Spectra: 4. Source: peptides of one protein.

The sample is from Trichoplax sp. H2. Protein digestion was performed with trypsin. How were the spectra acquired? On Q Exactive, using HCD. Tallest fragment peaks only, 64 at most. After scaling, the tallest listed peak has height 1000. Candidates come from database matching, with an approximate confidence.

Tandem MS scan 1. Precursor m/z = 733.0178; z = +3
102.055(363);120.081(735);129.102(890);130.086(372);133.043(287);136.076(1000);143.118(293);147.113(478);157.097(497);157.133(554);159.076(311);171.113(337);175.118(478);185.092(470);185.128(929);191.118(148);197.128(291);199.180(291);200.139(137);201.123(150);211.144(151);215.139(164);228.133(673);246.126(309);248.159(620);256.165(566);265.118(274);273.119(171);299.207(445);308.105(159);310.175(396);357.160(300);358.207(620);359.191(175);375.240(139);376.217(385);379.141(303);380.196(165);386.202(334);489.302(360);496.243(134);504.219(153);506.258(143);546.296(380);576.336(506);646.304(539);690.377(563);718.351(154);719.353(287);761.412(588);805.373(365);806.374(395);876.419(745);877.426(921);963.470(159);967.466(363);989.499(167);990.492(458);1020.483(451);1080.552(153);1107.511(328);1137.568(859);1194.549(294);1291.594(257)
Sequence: LAAFC[Carbamidomethyl]LTEPSSGSDANSIQTK (99%)
Peak labels:
- immonium E, 102.055
- immonium F, 120.081
- y1-H2O, 129.102
- y1-NH3, 130.086
- immonium C(cam), 133.043
- y1, 147.113
- a2, 157.133
- b2, 185.128
- y2, 248.159
- b3, 256.165
- internal ANS, 273.119
- y3-H2O, 358.207
- y3-NH3, 359.191
- y3, 376.217
- internal AFC[Carbamidomethyl], 379.141
- internal ANSI, 386.202
- y4, 489.302
- y5, 576.336
- y13(2+), 646.304
- y6, 690.377
- y7, 761.412
- y9, 963.470
- y10, 1020.483
- y11, 1107.511
- y12, 1194.549
- y13, 1291.594

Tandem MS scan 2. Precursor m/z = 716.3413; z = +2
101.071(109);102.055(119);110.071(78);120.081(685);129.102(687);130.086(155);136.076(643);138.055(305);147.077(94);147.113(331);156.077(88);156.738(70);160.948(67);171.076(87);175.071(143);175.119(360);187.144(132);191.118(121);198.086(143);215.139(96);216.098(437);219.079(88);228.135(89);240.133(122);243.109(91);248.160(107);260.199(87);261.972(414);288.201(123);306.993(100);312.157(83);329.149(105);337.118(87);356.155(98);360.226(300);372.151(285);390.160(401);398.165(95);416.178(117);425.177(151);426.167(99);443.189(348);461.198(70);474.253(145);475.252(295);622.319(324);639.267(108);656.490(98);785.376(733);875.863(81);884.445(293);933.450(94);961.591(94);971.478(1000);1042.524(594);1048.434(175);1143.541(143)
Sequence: SSNTASVYFDNVK (99%)
Peak labels:
- immonium F, 120.081
- y1-H2O, 129.102
- y1-NH3, 130.086
- immonium Y, 136.076
- a2, 147.077
- y1, 147.113
- b2, 175.071
- internal NT-H2O, 198.086
- internal NT, 216.098
- y3, 360.226
- b4-H2O, 372.151
- b4, 390.160
- internal YFD, 426.167
- b5-H2O, 443.189
- b5, 461.198
- y4, 475.252
- y5, 622.319
- y6, 785.376
- y7, 884.445
- y8, 971.478
- y9, 1042.524

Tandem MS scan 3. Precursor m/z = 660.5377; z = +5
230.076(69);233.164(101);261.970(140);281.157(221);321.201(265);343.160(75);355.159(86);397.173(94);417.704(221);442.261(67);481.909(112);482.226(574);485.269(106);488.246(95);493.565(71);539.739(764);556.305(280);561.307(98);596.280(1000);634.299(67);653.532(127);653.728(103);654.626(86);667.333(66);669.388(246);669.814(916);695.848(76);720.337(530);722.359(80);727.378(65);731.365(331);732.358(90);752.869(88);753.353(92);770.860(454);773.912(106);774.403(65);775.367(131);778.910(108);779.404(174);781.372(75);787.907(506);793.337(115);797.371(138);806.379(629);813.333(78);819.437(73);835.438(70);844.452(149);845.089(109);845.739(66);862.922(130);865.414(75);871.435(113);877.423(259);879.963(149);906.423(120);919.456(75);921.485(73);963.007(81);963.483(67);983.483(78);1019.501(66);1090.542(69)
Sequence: AIKENLPTAEHEQLLATTFIDEASDRTER (99%)
Peak labels:
- y4(2+), 281.157
- y7(2+), 417.704
- b4, 442.261
- y8(2+), 482.226
- internal IKEN, 485.269
- y9(2+), 539.739
- b5, 556.305
- y4, 561.307
- y10(2+), 596.280
- b12(2+), 667.333
- b6, 669.388
- y11(2+), 669.814
- y12(2+), 720.337
- b13-H2O(2+), 722.359
- b13(2+), 731.365
- y13(2+), 770.860
- b21(3+), 779.404
- b14(2+), 787.907
- y14-H2O(2+), 797.371
- y14(2+), 806.379
- b15-H2O(2+), 835.438
- b15(2+), 844.452
- y15(2+), 862.922
- y23(3+), 877.423
- b16(2+), 879.963
- y16(2+), 919.456
- b17-H2O(2+), 921.485
- y17(2+), 983.483

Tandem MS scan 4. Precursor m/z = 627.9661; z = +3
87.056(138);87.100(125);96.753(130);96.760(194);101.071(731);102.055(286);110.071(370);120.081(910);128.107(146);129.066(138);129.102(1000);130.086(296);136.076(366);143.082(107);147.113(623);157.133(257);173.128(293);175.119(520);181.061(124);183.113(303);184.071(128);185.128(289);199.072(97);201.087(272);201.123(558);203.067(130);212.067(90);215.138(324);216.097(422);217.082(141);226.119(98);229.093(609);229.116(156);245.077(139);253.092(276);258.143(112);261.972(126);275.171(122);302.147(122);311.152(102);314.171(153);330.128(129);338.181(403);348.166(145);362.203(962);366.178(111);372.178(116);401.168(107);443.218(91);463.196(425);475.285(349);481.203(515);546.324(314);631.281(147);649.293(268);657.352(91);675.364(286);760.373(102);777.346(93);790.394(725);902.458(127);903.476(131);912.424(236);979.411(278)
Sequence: EVHDPAQSDLDEAISQK (99%)
Peak labels:
- immonium Q, 101.071
- a1, 102.055
- immonium H, 110.071
- y1-H2O, 129.102
- y1-NH3, 130.086
- y1, 147.113
- internal AI-CO, 157.133
- internal AI, 185.128
- internal EA, 201.087
- a2, 201.123
- internal SD, 203.067
- internal QS, 216.097
- internal DE-CO, 217.082
- b2, 229.116
- internal DE, 245.077
- internal HD, 253.092
- y2-NH3, 258.143
- y2, 275.171
- internal EAI, 314.171
- b3-H2O, 348.166
- y3, 362.203
- b3, 366.178
- b4-H2O, 463.196
- y4, 475.285
- b4, 481.203
- y5, 546.324
- b6-H2O, 631.281
- b6, 649.293
- y6-H2O, 657.352
- y6, 675.364
- b7, 777.346
- y7, 790.394
- y8, 903.476
- b9, 979.411

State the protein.
Very long-chain specific acyl-CoA dehydrogenase, mitochondrial (TRIADDRAFT_20833, B3RN56, Trichoplax adhaerens).

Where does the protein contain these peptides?
EVHDPAQSDLDEAISQK (94-110), LAAFCLTEPSSGSDANSIQTK (190-210), SSNTASVYFDNVK (283-295), AIKENLPTAEHEQLLATTFIDEASDRTER (567-595).

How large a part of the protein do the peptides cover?
They cover 80 of 633 residues (13%).